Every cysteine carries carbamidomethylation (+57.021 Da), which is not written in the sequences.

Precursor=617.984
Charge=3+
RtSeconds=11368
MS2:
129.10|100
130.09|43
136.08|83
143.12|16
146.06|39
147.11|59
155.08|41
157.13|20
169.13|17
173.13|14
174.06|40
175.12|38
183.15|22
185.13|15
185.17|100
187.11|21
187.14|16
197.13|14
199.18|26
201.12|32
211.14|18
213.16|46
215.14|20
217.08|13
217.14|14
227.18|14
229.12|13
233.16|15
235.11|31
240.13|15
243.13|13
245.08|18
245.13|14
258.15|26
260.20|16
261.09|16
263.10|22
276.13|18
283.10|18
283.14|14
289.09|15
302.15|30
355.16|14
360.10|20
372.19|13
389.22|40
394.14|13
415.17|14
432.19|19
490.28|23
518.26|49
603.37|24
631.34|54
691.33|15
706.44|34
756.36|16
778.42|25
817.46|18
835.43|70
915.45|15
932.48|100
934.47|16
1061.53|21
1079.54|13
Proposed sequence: [+43.0058]-VLMEKEFPGFLENQK
Assignment confidence: very likely
PTMs: carbamylation on the N-terminus
Cleavages seen: 6 of 14
Protein match: Protein S100-A10 (S100A10, P60903)
Measured neutral mass: 1850.930 Da
Order not shown by the fragments: V1-F7, G9-F10, N13-Q14
Fragment ions: y1 (147.11) | y3 (389.22) | y4 (518.26) | y5 (631.34) | y7 (835.43) | y8 (932.48) | y1-H2O (129.10) | y1-NH3 (130.09) | y2-NH3 (258.15) | y3-NH3 (372.19) | y8-NH3 (915.45) | b6-NH3 (756.36) | int(FPG) (302.15)

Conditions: Material from Homo sapiens was analysed. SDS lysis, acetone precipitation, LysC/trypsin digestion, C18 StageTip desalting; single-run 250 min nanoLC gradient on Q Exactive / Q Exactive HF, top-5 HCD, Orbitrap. Sample conditions: material: cell line; strain: OVCAR3. Cleavage enzyme: trypsin. Frag. method: HCD.